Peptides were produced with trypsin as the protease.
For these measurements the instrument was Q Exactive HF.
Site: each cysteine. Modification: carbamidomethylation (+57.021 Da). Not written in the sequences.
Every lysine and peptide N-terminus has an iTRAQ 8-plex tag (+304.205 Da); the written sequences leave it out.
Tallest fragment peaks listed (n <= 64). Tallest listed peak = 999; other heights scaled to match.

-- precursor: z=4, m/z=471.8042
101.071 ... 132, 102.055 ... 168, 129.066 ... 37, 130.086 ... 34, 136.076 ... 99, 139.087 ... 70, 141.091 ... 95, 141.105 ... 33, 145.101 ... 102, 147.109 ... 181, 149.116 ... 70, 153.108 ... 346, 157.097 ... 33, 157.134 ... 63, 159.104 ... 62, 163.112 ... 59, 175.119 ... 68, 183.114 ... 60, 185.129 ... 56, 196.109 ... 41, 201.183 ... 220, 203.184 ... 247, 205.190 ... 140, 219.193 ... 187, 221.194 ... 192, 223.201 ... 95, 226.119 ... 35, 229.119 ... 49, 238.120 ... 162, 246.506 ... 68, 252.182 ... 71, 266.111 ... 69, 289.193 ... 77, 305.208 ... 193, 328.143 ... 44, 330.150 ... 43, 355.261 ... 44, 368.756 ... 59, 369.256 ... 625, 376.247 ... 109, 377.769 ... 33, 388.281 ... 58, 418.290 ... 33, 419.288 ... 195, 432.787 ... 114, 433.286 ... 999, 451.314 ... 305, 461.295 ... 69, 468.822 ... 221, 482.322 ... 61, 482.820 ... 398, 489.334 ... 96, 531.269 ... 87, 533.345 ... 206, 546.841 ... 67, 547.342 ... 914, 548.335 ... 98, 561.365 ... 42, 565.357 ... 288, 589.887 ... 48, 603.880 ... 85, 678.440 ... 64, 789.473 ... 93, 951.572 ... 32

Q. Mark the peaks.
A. 101.071 -> imm(Q); 102.055 -> imm(E); 305.208 -> whole tag; 369.256 -> b_1^2+; 433.286 -> b_2^2+; 451.314 -> y_1; 482.820 -> b_3^2+; 547.342 -> b_4^2+; 548.335 -> y_2-NH3; 565.357 -> y_2; 603.880 -> b_5^2+; 678.440 -> y_3

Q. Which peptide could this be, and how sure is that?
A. KQVEILNK (99%)

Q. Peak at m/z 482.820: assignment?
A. The signal at m/z 482.820 corresponds to b_3^2+, namely the first 3 residues (KQV), charge 2+.